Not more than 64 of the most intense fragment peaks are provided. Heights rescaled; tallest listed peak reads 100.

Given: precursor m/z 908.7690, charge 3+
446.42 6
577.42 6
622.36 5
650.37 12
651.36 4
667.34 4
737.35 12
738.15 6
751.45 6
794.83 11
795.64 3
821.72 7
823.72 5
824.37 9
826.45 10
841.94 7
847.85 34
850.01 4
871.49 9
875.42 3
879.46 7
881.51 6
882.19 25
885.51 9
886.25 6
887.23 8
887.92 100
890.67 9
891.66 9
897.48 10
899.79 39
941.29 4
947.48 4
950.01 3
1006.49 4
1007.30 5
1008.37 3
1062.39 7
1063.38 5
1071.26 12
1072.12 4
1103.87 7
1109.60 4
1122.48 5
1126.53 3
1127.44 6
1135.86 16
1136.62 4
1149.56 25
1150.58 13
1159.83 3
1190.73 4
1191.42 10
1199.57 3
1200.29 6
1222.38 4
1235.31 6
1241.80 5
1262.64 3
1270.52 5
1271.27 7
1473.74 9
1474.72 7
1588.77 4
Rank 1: LAAAQEEIEKSMSTLNEKENEM[+15.9949]GR [99%]
Mods: oxidation on M22; Chemical formula: C110H186N32O44S2; Precursor mass error: +4.0 ppm; Bonds covered: 12 of 23
Fragment matches: {"y22+++": 847.85, "y19++": 1135.86, "y18++": 1071.26, "b8": 826.45, "y23+++": 871.49, "y15++": 885.51, "y7": 879.46, "y6": 751.45, "y5": 622.36, "y9": 1122.48, "y22++": 1270.52, "y17++": 1006.49, "y16++": 950.01, "y20++": 1199.57}

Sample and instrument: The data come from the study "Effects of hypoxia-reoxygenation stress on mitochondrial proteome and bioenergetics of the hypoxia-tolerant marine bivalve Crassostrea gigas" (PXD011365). Taxonomy: Magallana gigas. The sample: material: gill mitochondria. Proteins were proteolysed with trypsin. The spectra were recorded with CID fragmentation. Fragments were measured at unit resolution, so match them within 0.5 m/z.